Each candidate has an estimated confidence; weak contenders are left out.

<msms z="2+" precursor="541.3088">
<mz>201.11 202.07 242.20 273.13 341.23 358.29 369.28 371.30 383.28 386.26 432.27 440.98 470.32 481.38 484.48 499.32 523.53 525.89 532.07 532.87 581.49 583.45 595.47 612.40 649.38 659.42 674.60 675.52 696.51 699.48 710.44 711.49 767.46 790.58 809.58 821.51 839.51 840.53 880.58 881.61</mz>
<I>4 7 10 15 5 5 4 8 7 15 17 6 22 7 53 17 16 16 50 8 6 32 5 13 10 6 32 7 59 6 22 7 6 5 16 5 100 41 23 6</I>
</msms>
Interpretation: SNAIILSNNK[+8.0142]
Match confidence: near certain
Other candidates: -
Chemical formula: C39[13C]6H80N12[15N]2O16
Precursor mass error: +1.1 ppm
Intensity explained: 45%
Protein's organism: Staphylococcus aureus
Precursor neutral mass: 1080.603 Da
Residues whose order the peaks leave open: S1-N2, N8-K10
Explained peaks: 202.07 b2 | 273.13 b3 | 358.29 a4 | 369.28 b4-NH3 | 383.28 y3 | 386.26 b4 | 440.98 y8²⁺ | 470.32 y4 | 481.38 b5-H2O | 499.32 b5 | 532.07 precursor-H2O²⁺ | 583.45 y5 | 595.47 b6-NH3 | 612.40 b6 | 696.51 y6 | 699.48 b7 | 809.58 y7 | 880.58 y8 | 881.61 y8 iso1

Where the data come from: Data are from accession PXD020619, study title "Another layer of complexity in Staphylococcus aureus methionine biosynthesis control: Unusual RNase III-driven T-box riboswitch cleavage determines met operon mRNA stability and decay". The sample was taken from Staphylococcus aureus subsp. aureus str. Newman. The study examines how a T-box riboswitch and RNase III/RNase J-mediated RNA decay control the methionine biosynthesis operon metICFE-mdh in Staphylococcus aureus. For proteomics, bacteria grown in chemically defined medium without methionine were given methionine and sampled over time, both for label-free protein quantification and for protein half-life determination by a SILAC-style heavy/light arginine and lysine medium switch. Recorded for this sample: strain: Newman; material: cells; medium: chemically defined medium without methionine; treatment: methionine addition after methionine deprivation; dose: 10 mM methionine. Peptides were generated by digestion with trypsin. The fragment scans are low resolution (about ±0.5 m/z).